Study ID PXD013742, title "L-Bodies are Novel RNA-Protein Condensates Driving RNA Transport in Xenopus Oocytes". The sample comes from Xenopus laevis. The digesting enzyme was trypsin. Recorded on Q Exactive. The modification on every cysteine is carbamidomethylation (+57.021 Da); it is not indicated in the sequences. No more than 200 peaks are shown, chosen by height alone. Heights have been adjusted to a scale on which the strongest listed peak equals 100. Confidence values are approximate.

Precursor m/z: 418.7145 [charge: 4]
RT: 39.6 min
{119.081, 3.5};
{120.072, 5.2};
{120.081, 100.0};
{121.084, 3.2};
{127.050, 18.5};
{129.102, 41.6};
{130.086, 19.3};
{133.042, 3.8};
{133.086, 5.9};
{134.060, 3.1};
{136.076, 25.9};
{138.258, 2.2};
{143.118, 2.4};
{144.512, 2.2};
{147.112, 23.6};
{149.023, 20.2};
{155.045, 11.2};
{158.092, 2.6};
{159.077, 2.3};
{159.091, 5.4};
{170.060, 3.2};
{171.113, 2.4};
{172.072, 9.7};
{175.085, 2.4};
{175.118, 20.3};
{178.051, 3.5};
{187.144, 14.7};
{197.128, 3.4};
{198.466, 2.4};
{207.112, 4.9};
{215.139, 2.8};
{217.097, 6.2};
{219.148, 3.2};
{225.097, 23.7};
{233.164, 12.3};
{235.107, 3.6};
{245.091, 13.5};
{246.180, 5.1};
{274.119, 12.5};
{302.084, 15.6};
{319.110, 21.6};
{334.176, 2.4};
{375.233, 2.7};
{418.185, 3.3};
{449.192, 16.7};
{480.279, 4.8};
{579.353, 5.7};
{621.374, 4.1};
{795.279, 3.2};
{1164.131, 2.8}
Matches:
1. GNFLSHWNHVSFVK, fairly high, 90%
PTMs: none | Elemental formula: C79H110N22O19 | Theoretical neutral mass: 1670.8318 Da | Precursor error: -1.7 ppm | Share of listed intensity explained: 44% | Backbone bonds with an ion: 6 of 13 | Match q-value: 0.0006 | Order not shown by the fragments: G1-N2, F3-H9
Marked peaks:
120.081  immonium F
129.102  y1-H2O
147.112  y1
130.086  y1-NH3
155.045  b2-NH3
172.072  b2
579.353  y5
159.091  immonium W
246.180  y2
480.279  y4
197.128  y3^2
121.084  immonium F iso1
334.176  int(VSF)